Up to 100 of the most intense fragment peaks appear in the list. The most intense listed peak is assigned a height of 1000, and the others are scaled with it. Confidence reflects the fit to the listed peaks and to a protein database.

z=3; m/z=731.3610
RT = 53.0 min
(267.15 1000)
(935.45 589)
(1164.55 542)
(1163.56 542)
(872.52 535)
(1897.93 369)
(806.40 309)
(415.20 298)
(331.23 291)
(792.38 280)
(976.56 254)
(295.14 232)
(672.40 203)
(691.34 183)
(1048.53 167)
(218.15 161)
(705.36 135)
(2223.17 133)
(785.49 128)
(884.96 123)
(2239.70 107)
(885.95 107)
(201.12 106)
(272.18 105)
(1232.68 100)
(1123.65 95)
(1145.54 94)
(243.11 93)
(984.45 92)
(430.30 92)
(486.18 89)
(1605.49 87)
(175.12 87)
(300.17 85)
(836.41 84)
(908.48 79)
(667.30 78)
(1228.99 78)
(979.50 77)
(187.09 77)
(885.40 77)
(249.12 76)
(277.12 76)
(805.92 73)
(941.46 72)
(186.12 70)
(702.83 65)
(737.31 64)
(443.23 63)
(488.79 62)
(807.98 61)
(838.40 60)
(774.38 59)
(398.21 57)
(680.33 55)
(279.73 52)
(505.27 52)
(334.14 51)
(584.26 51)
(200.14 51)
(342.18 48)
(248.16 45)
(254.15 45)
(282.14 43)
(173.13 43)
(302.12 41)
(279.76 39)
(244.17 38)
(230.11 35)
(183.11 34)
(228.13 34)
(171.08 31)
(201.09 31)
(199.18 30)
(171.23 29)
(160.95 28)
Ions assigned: y(2) +AK at 218.15, y(3) +L at 331.23, y(4) +V at 430.30, y(6) +NQ at 672.40, y(7) +L at 785.49, y(8) +S at 872.52, y(14)++ at 805.92, y(16)++ +GT at 884.96, y(17) +E at 1897.93, b(2) +FF at 295.14, y(2)-H2O at 200.14, y(2)-NH3 at 201.12, a(2) at 267.15, int. FEG at 334.14, int. NQV at 342.18
Best hit: FFEGTGKEM[Oxidation]NYSLNQVLAK
Assignment confidence: 0.99
Chemical formula: C98H150N24O31S
Calculated monoisotopic mass: 2191.0620 Da
Protein: hydroxyacylglutathione hydrolase (GLO2, A0A1D8PID4)
Protein positions: 161-179
Taxon: Candida albicans
Stretches of unproven order: G4-T5, G6-Y11, N14-Q15, A18-K19

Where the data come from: The specimen is from Candida albicans. Experimental condition: strain: T0; genotype: wild type; material: cells; medium: YPD; time: exponential phase (OD 1.0-1.5). The peptides come from proteins digested with trypsin. Acquisition was done on Q Exactive.